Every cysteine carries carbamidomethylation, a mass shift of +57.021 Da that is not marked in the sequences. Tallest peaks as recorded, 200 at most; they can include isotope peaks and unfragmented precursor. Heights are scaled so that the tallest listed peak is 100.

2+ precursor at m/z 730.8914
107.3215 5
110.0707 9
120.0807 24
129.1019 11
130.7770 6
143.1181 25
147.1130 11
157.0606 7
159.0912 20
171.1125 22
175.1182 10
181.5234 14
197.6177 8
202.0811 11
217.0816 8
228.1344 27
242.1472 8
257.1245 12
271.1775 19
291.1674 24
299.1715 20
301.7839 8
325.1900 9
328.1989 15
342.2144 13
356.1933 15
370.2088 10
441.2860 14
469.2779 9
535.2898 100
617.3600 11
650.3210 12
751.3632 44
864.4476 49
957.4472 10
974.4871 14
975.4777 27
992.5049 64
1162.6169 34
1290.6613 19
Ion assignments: [(147.1130, "y1"), (291.1674, "y3"), (535.2898, "y5"), (650.3210, "y6"), (751.3632, "y7"), (864.4476, "y8"), (992.5049, "y9"), (1162.6169, "y11"), (1290.6613, "y13"), (171.1125, "b2"), (228.1344, "b3"), (299.1715, "b4"), (356.1933, "b5"), (469.2779, "b6"), (129.1019, "y1-H2O"), (974.4871, "y9-H2O"), (975.4777, "y9-NH3"), (143.1181, "a2"), (271.1775, "a4"), (328.1989, "a5"), (441.2860, "a6"), (217.0816, "TD internal"), (257.1245, "AGAG internal"), (370.2088, "AGIQ internal"), (120.0807, "F immonium")]
First choice: VAGAGIQLTDPFSGK (very strong)
Chemical formula: C65H105N17O21; Theoretical neutral mass: 1459.7671 Da; Matched intensity: 81%; Bonds covered: 11 of 14; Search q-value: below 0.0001; Observed mass: 1459.768 Da; Order not shown by the fragments: V1-A2, P11-F12, S13-G14

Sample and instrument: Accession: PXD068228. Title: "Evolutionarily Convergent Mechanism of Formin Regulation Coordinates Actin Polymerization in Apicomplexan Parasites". Sample organism: Toxoplasma gondii ME49. Conditions of this sample: strain: ME49; extract: in-gel tryptic digest. Cleaved with trypsin. The instrument was Orbitrap Eclipse.